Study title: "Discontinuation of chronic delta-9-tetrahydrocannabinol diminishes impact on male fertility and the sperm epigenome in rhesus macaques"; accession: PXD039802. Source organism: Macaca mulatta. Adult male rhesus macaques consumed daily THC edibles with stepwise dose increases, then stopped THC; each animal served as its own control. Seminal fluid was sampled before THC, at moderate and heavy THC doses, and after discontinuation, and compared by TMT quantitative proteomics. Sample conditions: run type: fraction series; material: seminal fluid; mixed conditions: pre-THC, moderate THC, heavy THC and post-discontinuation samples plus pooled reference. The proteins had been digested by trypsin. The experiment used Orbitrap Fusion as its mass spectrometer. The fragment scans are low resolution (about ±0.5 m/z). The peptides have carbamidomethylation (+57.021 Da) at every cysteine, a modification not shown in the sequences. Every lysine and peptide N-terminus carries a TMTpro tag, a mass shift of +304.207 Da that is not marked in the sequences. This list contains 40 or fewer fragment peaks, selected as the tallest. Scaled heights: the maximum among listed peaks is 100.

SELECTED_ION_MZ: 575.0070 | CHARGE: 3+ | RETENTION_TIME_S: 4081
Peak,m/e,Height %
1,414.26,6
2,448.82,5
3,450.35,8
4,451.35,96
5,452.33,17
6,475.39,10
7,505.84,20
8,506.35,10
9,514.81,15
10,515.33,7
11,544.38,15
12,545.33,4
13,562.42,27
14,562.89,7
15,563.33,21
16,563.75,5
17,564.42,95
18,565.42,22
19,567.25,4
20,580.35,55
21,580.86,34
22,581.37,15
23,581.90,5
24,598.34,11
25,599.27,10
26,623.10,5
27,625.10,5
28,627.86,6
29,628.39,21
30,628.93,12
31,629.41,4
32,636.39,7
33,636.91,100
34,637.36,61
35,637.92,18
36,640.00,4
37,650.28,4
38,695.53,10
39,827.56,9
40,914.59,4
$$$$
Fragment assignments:
mz,ion
414.26,b6^2
451.35,y1
452.33,y1 13C
475.39,b2
505.84,b8-18^2
514.81,b8^2
544.38,b3-18
545.33,b3-18 13C
562.42,b3
564.42,y2
565.42,y2 13C
580.35,b9^2
625.10,y9^2
627.86,b10-18^2
636.91,b10^2
695.53,y3
827.56,b6
914.59,b7
Sequence: AVSPPASNMLK, 0.99
Monoisotopic mass: 1721.9995 Da
Bond coverage: 7 of 10
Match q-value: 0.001
Neutral mass: 1721.999 Da
Order not fixed by the main ion series: A1-V2, P4-A6